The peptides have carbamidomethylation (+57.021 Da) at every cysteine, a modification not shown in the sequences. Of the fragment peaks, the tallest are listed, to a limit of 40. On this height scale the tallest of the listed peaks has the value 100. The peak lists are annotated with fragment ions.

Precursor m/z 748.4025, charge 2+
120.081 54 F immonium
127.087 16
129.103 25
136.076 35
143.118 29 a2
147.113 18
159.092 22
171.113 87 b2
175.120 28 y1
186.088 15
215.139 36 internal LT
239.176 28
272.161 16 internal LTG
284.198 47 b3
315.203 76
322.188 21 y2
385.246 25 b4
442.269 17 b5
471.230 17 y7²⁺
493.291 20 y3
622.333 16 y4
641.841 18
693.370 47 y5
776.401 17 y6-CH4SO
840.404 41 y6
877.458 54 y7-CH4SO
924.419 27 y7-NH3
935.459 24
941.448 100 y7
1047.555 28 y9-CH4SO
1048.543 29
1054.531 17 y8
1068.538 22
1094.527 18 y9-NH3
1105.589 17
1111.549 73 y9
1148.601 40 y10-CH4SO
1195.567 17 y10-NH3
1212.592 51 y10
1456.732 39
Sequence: VALTGLTM(ox)AEK(carb)FR
Posterior probability: 90%
Chemical formula: C65H110N18O20S | Calculated mass: 1494.7864 Da | Error: +2.7 ppm | Intensity explained: 71% | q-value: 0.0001 | Protein's organism: Pseudomonas aeruginosa

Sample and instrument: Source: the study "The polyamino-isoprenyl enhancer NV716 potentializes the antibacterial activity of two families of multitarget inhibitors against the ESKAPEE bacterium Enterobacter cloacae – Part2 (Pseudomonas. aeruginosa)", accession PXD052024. The sample is from Pseudomonas aeruginosa BWHPSA046. Sample conditions: strain: PAO1; material: total cell lysate; extract: streptavidin enrichment of desthiobiotin-clicked proteins. Protein digestion was performed with trypsin. Mass spectrometer used: Q Exactive Plus. Fragments with a clear isotope pattern were recalculated as singly charged ions.